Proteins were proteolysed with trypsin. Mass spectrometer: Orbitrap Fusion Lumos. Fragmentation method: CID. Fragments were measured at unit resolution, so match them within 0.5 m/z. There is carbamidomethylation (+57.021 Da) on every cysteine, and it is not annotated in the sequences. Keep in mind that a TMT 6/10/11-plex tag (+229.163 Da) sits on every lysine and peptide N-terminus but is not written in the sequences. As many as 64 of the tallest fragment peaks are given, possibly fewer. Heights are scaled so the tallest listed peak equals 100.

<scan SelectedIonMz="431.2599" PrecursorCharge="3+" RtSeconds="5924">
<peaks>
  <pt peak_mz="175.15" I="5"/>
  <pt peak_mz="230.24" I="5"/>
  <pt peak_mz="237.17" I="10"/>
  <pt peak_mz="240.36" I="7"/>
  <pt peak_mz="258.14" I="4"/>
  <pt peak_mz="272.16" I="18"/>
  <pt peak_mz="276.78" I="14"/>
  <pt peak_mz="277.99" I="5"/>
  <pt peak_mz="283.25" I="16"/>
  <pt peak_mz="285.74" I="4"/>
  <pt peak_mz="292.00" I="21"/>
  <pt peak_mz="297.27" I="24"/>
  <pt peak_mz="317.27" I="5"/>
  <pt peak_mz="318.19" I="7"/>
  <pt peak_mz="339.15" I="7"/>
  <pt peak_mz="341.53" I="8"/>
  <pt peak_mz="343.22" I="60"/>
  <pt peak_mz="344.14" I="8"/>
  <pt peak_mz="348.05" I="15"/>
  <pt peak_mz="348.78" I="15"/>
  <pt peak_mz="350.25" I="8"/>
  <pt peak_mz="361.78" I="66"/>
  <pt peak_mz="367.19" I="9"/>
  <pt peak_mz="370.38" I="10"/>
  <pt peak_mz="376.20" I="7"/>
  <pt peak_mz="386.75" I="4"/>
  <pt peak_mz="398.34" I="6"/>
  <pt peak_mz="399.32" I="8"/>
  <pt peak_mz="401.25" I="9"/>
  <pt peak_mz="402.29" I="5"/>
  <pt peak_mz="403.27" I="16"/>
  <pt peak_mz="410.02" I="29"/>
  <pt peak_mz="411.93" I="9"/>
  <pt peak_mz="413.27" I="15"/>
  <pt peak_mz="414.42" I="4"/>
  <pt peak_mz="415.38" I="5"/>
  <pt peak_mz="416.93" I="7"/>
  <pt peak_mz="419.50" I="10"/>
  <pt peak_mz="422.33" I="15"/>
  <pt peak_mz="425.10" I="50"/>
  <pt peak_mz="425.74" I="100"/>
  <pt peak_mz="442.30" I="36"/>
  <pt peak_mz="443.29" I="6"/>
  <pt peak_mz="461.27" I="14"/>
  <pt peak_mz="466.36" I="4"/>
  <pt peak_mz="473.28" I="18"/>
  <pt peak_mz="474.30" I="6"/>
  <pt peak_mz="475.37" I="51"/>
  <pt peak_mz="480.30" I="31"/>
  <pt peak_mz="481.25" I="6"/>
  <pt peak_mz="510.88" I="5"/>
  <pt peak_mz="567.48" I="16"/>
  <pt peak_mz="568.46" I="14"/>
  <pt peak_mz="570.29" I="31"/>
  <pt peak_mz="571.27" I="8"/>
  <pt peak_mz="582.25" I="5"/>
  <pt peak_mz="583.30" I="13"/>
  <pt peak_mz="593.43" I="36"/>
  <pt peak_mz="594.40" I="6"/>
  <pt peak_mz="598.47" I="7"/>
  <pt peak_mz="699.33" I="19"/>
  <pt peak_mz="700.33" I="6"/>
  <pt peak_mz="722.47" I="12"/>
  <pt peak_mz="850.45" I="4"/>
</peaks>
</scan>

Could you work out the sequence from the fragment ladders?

The precursor, m/z 431.2599 with charge state 3+, has neutral mass 1290.758 Da.

The y-ion series, read from the C-terminus, with a start of 19.018 (water plus a proton):
y1 175.15: +156.13 = R
y2 272.16: +97.01 = P
y3 343.22: +71.06 = A
y4 442.30: +99.08 = V
y5 570.29: +127.99 = Q
y6 699.33: +129.04 = E
From the end of the y ladder to the whole peptide (MH+): 592.44 = a stretch of undetermined residues

b ions, from the N-terminus, starting at a proton (1.007):
b1 367.19: +366.18 = H with the terminal +229.16
b2 480.30: +113.11 = L/I
b3 593.43: +113.13 = L/I
b4 722.47: +129.04 = E
b5 850.45: +127.98 = Q

The peptide that matches is HLLEQVAPR, with a calculated mass of 1290.761 Da. Caveat: nothing in these steps tells L from I.

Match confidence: 99%
Assignments: 425.74 = b_5^2, 361.78 = b_4^2, 343.22 = y_3, 475.37 = b_6^2, 442.30 = y_4, 593.43 = b_3, 480.30 = b_2, 570.29 = y_5, 297.27 = b_3^2, 699.33 = y_6, 272.16 = y_2, 722.47 = b_4, 367.19 = b_1, 350.25 = y_6^2, 571.27 = y_5 M+1, 339.15 = a_1, 700.33 = y_6 M+1, 481.25 = b_2 M+1, 443.29 = y_4 M+1, 594.40 = b_3 M+1, 510.88 = b_7^2, 175.15 = y_1, 850.45 = b_5, 285.74 = y_5^2